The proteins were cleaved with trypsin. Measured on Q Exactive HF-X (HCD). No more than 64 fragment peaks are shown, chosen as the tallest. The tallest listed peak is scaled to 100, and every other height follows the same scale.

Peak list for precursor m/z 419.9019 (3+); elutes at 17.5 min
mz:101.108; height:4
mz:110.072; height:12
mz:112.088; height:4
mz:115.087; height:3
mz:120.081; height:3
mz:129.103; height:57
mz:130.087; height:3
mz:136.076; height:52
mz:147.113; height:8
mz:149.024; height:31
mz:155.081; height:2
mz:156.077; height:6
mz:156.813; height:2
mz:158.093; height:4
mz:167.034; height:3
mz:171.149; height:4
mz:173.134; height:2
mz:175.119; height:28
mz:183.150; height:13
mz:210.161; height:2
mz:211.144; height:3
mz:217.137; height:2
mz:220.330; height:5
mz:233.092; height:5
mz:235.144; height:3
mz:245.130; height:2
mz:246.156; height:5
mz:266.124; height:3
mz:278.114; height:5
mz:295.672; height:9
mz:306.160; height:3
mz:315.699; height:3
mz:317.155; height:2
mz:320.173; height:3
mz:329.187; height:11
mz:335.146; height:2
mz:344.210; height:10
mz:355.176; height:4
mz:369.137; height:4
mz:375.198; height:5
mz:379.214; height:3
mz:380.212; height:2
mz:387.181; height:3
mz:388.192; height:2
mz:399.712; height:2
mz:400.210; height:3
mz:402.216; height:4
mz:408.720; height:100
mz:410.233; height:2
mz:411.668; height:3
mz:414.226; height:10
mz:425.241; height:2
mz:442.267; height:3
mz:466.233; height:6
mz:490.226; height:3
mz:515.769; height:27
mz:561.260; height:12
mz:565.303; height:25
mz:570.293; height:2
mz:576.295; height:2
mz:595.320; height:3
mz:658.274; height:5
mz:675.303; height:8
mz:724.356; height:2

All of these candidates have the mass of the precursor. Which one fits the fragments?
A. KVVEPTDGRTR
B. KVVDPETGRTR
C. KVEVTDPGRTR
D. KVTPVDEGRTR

Candidate B.

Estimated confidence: almost certain, 99%
Assignments:
mz,ion
408.72,y7^2
175.12,y1
515.77,y9^2
565.30,y10^2
414.23,precursor-NH3^3
295.67,y5^2
466.23,y8^2
101.11,a1
112.09,imm(R-NH3)
158.09,y1-NH3
400.21,y7-NH3^2
442.27,b4
211.14,b2-NH3
399.71,y7-H2O^2
210.16,b2-H2O
425.24,b4-NH3